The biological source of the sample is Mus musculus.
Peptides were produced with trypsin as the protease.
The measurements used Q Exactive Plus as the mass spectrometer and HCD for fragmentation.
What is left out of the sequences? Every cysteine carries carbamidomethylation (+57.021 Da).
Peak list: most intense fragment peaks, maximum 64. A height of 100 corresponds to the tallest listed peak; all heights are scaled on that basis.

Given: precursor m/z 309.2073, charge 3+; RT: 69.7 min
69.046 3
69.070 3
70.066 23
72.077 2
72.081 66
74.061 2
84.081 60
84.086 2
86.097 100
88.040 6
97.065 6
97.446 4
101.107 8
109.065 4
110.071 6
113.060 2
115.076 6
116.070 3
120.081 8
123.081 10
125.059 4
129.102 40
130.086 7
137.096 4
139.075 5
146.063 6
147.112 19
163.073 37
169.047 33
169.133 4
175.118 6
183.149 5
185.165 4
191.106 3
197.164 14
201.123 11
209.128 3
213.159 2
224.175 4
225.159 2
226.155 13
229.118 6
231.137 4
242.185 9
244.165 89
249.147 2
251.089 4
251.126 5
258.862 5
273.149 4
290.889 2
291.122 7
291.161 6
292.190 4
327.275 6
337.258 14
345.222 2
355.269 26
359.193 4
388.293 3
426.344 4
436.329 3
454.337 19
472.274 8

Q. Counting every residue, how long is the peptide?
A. Residues: 8.

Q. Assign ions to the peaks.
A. 70.066 (P immonium) | 72.081 (V immonium) | 74.061 (y1(2+)) | 84.081 (K-NH3 immonium) | 86.097 (L/I immonium) | 88.040 (D immonium) | 101.107 (a1) | 129.102 (y1-H2O) | 130.086 (y1-NH3) | 147.112 (y1) | 169.133 (b3-H2O(2+)) | 185.165 (internal-IV-CO) | 201.123 (internal-LD-CO) | 213.159 (internal-IV) | 224.175 (b2-H2O) | 225.159 (b2-NH3) | 226.155 (y2-H2O) | 229.118 (internal-LD) | 242.185 (b2) | 244.165 (y2) | 327.275 (a3) | 337.258 (b3-H2O) | 355.269 (b3) | 359.193 (y3) | 426.344 (a4) | 436.329 (b4-H2O) | 454.337 (b4) | 472.274 (y4)

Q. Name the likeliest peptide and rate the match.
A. KLIVLDPK
Confidence: 0.99

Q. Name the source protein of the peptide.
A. Calcium/calmodulin-dependent protein kinase type IV (Camk4, P08414), residues 275 to 282.